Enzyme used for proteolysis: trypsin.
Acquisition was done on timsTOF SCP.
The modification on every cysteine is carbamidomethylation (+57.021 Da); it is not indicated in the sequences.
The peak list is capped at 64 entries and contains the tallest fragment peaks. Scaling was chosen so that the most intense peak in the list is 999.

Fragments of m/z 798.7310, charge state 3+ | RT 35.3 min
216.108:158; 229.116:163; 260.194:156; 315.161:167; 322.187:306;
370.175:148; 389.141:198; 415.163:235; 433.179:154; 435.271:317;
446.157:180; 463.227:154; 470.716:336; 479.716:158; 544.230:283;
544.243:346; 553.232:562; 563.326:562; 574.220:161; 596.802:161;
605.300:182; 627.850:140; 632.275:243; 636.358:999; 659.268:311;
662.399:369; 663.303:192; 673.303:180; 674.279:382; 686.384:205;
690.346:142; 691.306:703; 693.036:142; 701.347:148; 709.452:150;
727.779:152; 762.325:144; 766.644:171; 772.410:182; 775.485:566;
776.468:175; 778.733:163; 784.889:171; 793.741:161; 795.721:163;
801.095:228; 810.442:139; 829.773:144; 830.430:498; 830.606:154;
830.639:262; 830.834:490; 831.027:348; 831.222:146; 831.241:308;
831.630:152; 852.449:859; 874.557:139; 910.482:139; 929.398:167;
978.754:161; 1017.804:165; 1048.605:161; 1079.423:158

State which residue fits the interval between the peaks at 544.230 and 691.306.
The difference is 147.076, which corresponds to phenylalanine (F), residue mass 147.068.

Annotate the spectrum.
  315.161 b3
  322.187 y2
  435.271 y3
  544.230 b5
  563.326 y4
  627.850 y11-17^2
  636.358 y11^2
  659.268 PSTM[+15.9949]PE internal
  662.399 y5
  673.303 b6-18
  674.279 b6-17
  691.306 b6
  775.485 y6
  852.449 y15^2
  874.557 y7

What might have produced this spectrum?
SQVNDFPSTM[+15.9949]PEGNVIVQIFR (near certain)

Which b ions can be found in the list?
b3, b5 and b6.